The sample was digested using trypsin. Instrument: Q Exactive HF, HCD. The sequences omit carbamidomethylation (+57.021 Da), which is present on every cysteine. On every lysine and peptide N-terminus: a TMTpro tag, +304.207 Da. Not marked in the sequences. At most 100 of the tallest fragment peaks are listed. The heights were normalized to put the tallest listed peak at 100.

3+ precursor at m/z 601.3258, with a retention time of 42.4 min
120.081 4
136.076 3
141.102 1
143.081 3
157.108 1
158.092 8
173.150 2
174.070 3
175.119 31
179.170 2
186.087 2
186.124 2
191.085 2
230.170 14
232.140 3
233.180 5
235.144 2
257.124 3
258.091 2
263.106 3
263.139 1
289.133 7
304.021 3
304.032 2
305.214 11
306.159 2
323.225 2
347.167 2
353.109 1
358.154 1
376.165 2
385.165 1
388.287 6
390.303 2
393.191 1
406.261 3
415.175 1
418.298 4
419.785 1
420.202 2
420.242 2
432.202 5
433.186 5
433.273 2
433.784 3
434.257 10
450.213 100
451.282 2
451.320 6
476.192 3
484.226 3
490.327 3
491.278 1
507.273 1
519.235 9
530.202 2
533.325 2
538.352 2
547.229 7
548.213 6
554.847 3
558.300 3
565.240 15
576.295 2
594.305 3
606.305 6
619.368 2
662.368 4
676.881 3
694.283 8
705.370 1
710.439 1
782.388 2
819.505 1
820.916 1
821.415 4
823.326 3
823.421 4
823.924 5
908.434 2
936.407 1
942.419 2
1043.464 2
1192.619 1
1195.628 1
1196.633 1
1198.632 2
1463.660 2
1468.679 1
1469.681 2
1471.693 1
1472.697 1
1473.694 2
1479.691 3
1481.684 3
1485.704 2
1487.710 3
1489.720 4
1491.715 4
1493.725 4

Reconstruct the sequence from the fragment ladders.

At charge 3+, a precursor m/z of 601.3258 gives a neutral mass of 1800.956 Da.

From a start of water plus a proton (19.018), the y ions read from the C-terminal end:
y1 175.119: +156.101 = R
y2 306.159: +131.040 = M
y3 393.191: +87.032 = S
y4 450.213: +57.022 = G
y5 565.240: +115.027 = perhaps D
y6 694.283: +129.043 = E
y7 823.326: +129.043 = E
y8 936.407: +113.081 = L/I
From the end of the y ladder to the whole peptide (MH+): 865.56 = perhaps E + K(+304.21), after taking off the terminal +304.21 (order unknown)

What the steps support is (865.56 Da)LEE(115.027 Da)GSMR; they leave the rest open. Leu and Ile weigh the same, so both are written L.

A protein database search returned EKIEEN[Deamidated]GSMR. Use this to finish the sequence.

- [TMTpro]-EK[TMTpro]: calculated 865.552, observed 865.56
- N[Deamidated]: calculated 115.027, observed 115.027
Its calculated mass is 1800.954 Da, and the precursor gives 1800.956.

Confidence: 99%
Fragment ions: y1 at 175.119; y2 at 306.159; y3 at 393.191; y4 at 450.213; y5 at 565.240; y6 at 694.283; y7 at 823.326; y8 at 936.407; b1 at 434.257; b2++ at 433.784; b3++ at 490.327; b4++ at 554.847; b5++ at 619.368; b6++ at 676.881; y1-H2O at 157.108; y1-NH3 at 158.092; y2-NH3 at 289.133; y3-NH3 at 376.165; y4-H2O at 432.202; y4-NH3 at 433.186; y5-H2O at 547.229; y5-NH3 at 548.213; a1 at 406.261; tag ion at 305.214